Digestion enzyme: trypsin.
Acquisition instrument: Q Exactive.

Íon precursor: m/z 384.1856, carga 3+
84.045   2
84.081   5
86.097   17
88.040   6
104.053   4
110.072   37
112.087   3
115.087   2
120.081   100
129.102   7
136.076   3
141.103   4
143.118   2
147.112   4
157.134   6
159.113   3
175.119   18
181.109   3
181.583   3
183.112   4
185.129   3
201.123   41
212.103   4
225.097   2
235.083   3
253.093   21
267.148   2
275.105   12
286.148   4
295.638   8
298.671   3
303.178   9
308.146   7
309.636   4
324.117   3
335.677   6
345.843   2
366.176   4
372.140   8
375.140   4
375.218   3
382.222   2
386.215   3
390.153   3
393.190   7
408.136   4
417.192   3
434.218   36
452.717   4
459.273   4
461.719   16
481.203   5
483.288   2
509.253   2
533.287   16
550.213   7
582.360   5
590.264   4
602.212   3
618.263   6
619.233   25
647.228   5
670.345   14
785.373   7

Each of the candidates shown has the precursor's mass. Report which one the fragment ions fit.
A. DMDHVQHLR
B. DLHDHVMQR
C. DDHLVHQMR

B: DLHDHVMQR.

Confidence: firm
Explained peaks: 84.045 [immonium Q-NH3] | 86.097 [immonium L/I] | 88.040 [a1] | 104.053 [immonium M] | 110.072 [immonium H] | 112.087 [immonium R-NH3] | 175.119 [y1] | 201.123 [a2] | 225.097 [HD-CO internal] | 253.093 [HD internal] | 267.148 [y4++] | 286.148 [y2-NH3] | 303.178 [y2] | 308.146 [y7+++] | 309.636 [b5++] | 335.677 [y5++] | 345.843 [y8+++] | 366.176 [b3] | 390.153 [HDH internal] | 393.190 [y6++] | 417.192 [y3-NH3] | 434.218 [y3] | 452.717 [y7-H2O++] | 461.719 [y7++] | 481.203 [b4] | 509.253 [y8-H2O++] | 533.287 [y4] | 590.264 [a5] | 618.263 [b5] | 670.345 [y5] | 785.373 [y6]